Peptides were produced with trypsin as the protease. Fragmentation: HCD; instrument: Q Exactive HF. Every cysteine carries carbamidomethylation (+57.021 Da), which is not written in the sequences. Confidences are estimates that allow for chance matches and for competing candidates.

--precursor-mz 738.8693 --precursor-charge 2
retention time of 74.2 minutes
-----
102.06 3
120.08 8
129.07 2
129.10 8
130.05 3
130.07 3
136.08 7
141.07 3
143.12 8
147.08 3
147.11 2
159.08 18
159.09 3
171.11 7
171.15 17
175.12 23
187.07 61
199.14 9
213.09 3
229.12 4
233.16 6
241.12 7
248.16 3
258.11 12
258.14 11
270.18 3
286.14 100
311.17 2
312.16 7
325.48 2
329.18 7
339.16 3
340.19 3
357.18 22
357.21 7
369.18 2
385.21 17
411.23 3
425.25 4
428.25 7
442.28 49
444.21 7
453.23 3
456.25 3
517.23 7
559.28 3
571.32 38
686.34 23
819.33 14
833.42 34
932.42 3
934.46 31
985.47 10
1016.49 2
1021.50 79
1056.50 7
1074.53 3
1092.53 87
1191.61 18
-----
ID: GEVVASTFDEPAVR
Probability correct: 0.99
PTMs: none | Calculated monoisotopic mass: 1475.7256 Da | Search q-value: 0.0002 | Measured neutral mass: 1475.724 Da
Assignments:
-----
102.06 3 "imm(E)"
120.08 8 "imm(F)"
129.07 2 "none"
129.10 8 "none"
130.05 3 "none"
130.07 3 "none"
136.08 7 "none"
141.07 3 "none"
143.12 8 "int VA-CO"
147.08 3 "none"
147.11 2 "none"
159.08 18 "a(2)"
159.09 3 "none"
171.11 7 "int VA"
171.15 17 "int VV-CO"
175.12 23 "y(1)"
187.07 61 "b(2)"
199.14 9 "int VV"
213.09 3 "none"
229.12 4 "int EV"
233.16 6 "none"
241.12 7 "none"
248.16 3 "none"
258.11 12 "none"
258.14 11 "a(3)"
270.18 3 "int VVA"
286.14 100 "b(3)"
311.17 2 "none"
312.16 7 "none"
325.48 2 "none"
329.18 7 "none"
339.16 3 "none"
340.19 3 "none"
357.18 22 "none"
357.21 7 "a(4)"
369.18 2 "none"
385.21 17 "b(4)"
411.23 3 "none"
425.25 4 "y(4)-NH3"
428.25 7 "a(5)"
442.28 49 "y(4)"
444.21 7 "none"
453.23 3 "none"
456.25 3 "b(5)"
517.23 7 "none"
559.28 3 "none"
571.32 38 "y(5)"
686.34 23 "y(6)"
819.33 14 "none"
833.42 34 "y(7)"
932.42 3 "none"
934.46 31 "y(8)"
985.47 10 "none"
1016.49 2 "none"
1021.50 79 "y(9)"
1056.50 7 "none"
1074.53 3 "y(10)-H2O"
1092.53 87 "y(10)"
1191.61 18 "y(11)"
-----